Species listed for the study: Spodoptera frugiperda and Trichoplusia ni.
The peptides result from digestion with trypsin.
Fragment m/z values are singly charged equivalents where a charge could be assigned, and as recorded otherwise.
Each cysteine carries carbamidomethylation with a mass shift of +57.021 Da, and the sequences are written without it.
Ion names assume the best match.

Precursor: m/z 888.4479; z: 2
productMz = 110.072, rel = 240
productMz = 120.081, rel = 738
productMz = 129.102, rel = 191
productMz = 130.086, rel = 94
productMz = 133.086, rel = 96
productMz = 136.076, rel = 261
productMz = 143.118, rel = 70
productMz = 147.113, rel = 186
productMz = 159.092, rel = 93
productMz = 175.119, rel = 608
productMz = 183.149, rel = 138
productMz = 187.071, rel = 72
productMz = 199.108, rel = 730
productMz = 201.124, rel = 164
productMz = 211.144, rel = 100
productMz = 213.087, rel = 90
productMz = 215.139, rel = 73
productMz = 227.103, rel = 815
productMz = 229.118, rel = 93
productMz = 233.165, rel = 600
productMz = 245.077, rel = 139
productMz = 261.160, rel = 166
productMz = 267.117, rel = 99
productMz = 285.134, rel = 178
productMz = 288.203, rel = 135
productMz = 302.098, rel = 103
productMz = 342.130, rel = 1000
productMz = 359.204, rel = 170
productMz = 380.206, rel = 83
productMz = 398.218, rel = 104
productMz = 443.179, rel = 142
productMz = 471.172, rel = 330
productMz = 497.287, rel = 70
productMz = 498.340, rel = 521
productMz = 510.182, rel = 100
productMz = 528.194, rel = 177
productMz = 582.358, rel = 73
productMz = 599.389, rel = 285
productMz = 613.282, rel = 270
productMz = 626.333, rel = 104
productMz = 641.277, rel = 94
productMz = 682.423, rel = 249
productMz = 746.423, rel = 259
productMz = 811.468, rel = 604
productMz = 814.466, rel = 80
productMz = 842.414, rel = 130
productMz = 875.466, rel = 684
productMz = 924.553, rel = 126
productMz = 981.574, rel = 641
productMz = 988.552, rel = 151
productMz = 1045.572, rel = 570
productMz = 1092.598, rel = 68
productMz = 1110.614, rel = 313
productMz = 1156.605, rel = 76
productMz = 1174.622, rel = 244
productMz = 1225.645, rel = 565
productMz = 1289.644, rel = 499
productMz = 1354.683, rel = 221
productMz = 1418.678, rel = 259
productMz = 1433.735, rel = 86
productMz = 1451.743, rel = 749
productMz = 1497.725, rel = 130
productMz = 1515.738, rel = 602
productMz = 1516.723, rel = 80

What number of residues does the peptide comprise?
15 amino acid residues.

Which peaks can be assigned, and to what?
175.119 [y1 +R]; 288.203 [y2 +L]; 498.340 [y4 +PI]; 599.389 [y5 +T]; 746.423 [y6 +M(ox)]; 875.466 [y7 +E]; 988.552 [y8 +I]; 1045.572 [y9 +G]; 1174.622 [y10 +E]; 1289.644 [y11 +D]; 1418.678 [y12 +E]; 1515.738 [y13 +P]; 261.160 [b2 +LF]; 582.358 [y5-NH3]; 682.423 [y6-CH4SO]; 811.468 [y7-CH4SO]; 924.553 [y8-CH4SO]; 981.574 [y9-CH4SO]; 1110.614 [y10-CH4SO]; 1156.605 [y10-H2O]; 1225.645 [y11-CH4SO]; 1354.683 [y12-CH4SO]; 1451.743 [y13-CH4SO]; 1497.725 [y13-H2O]; 233.165 [a2]; 302.098 [int(DEG)]; 342.130 [int(PED)]; 471.172 [int(PEDE)]; 528.194 [int(PEDEG)]; 641.277 [int(PEDEGI)]; 120.081 [imm(F)]

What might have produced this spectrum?
LFPEDEGIEM(ox)TPILR
ID confidence: 0.99

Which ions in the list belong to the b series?
b2.

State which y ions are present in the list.
y1, y2, y4, y5, y6, y7, y8, y9, y10, y11, y12 and y13.

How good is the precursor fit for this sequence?
m/z (calc) = 888.4478; error = +0.1 ppm.